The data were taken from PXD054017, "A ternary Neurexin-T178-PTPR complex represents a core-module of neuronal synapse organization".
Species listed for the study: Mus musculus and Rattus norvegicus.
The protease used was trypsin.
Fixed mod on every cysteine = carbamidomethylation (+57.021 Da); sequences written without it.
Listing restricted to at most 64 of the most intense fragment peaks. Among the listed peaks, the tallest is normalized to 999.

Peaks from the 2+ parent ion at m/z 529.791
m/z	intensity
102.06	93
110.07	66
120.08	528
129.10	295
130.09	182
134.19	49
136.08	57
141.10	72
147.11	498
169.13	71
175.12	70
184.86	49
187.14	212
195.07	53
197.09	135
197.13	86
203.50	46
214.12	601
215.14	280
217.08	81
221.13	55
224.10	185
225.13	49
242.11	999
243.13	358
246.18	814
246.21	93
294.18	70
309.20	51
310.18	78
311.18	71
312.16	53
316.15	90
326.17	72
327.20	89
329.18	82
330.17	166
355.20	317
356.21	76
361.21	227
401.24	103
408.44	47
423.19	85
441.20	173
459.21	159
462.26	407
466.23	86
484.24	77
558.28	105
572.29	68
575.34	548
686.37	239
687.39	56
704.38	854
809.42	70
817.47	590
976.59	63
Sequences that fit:
#1 [Formyl]-NVLELTDVK (0.85)
Modifications: formylation on the N-terminus | Cleavages seen: 7 of 8 | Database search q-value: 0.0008 | Residues whose order the peaks leave open: N1-V2
Fragment matches: 147.11 is y1 +K, 246.18 is y2 +V, 361.21 is y3 +D, 462.26 is y4 +T, 575.34 is y5 +L, 704.38 is y6 +E, 817.47 is y7 +L, 242.11 is b2 +[Formyl]-NV, 355.20 is b3 +L, 484.24 is b4 +E, 129.10 is y1-H2O, 130.09 is y1-NH3, 686.37 is y6-H2O, 224.10 is b2-H2O, 466.23 is b4-H2O, 214.12 is a2, 327.20 is a3, 187.14 is internal LT-CO, 197.13 is internal LT-H2O, 215.14 is internal LT, 217.08 is internal TD, 243.13 is internal LE, 316.15 is internal TDV, 330.17 is internal LTD, 459.21 is internal ELTD, 102.06 is imm E